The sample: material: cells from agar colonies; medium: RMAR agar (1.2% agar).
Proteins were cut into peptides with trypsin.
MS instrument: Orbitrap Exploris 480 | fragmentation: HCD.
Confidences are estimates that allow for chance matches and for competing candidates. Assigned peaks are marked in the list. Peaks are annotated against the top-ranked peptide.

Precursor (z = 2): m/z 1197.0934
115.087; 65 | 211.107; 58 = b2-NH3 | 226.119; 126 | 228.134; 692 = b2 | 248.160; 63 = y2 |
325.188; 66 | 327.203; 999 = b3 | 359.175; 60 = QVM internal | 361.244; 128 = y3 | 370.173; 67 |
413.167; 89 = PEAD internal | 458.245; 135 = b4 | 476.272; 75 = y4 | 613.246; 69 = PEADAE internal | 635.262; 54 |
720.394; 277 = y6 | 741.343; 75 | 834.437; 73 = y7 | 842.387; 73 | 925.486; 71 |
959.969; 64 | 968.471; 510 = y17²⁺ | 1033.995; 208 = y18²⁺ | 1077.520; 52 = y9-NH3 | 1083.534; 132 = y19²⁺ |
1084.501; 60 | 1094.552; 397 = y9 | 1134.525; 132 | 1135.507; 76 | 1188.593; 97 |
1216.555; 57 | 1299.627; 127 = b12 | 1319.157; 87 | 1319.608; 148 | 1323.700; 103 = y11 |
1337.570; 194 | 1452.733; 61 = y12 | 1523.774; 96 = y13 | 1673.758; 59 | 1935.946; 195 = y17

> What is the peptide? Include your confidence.
1) VQVMPEADAEKTPYNPFDLTK, probability 0.99